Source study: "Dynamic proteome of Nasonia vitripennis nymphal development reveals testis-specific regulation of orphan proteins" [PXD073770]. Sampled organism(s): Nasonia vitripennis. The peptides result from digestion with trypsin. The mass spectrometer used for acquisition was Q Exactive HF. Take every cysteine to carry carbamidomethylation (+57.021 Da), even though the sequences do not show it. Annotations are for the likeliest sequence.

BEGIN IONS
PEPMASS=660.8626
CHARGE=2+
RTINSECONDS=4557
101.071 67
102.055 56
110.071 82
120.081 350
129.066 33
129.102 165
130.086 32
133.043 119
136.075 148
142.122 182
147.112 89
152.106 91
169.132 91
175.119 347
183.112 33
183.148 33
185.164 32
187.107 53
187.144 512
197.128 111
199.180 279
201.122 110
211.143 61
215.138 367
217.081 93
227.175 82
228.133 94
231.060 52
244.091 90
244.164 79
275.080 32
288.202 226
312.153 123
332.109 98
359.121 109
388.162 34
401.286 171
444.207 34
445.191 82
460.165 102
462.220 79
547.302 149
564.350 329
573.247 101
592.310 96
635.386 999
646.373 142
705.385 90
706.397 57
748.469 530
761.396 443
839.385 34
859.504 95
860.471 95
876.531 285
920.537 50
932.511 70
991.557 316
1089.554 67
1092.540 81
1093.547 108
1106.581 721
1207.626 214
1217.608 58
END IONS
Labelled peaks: 175.119: y1 +R; 288.202: y2 +L; 401.286: y3 +I; 564.350: y4 +Y; 635.386: y5 +A; 748.469: y6 +I; 876.531: y7 +Q; 991.557: y8 +D; 1106.581: y9 +D; 1207.626: y10 +T; 215.138: b2 +LT; 445.191: b4 +DD; 573.247: b5 +Q; 859.504: y7-17; 1089.554: y9-17; 197.128: b2-18; 312.153: b3-18; 187.144: a2; 199.180: int IL-28; 217.081: int TD; 227.175: int IL; 231.060: int DD; 244.091: int DQ; 332.109: int TDD; 359.121: int DDQ; 460.165: int TDDQ; 101.071: Q immonium; 136.075: Y immonium
Peptide call: LTDDQIAYILR (confidence 0.99)
PTMs: none
Error: +1.6 ppm
Intensity explained: 66%
Neutral mass: 1319.711 Da
Order not fixed by the main ion series: none